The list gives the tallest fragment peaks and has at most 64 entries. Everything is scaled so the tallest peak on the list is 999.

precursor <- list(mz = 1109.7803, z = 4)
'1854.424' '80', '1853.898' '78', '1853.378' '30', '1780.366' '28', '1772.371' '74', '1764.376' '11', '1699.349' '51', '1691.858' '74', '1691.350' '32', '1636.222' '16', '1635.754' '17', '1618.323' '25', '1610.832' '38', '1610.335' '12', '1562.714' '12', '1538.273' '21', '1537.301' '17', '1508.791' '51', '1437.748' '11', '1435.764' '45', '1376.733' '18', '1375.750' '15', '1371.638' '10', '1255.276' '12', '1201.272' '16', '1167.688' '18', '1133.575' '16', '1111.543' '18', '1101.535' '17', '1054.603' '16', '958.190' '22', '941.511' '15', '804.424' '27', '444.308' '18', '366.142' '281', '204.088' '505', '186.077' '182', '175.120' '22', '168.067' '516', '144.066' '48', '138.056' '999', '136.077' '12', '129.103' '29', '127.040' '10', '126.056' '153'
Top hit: KIESINQQLLPLGNISDNMDRIR with an N-glycan of about 1769 Da, composition not settled, probable
Observed mass: 4435.092 Da
Fragment assignments:
* 138.06 = ox HexNAc fragment
* 168.07 = ox HexNAc-2H2O
* 204.09 = ox HexNAc
* 366.14 = ox HexHexNAc
* 186.08 = ox HexNAc-H2O
* 1699.35 = Y4^2
* 1508.79 = Y1+Fuc^2
* 144.07 = ox HexNAc fragment
* 1435.76 = Y1^2
* 1610.83 = Y2+Fuc^2+i
* 804.42 = y6
* 1618.32 = Y3^2
* 175.12 = y1
* 444.31 = y3
* 1167.69 = b10
* 1537.30 = Y2^2
* 1054.60 = b9
* 941.51 = b8
* 1610.34 = Y2+Fuc^2

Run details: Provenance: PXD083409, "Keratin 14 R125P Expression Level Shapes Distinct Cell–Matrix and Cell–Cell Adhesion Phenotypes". Source organism: Homo sapiens. Recorded for this sample: material: integrin adhesion complexes from keratinocytes; time: 72 h culture; extract: DTBP-crosslinked integrin adhesion complex isolation, in-gel trypsin digestion. Proteins were proteolysed with trypsin. Spectra from Q Exactive HF.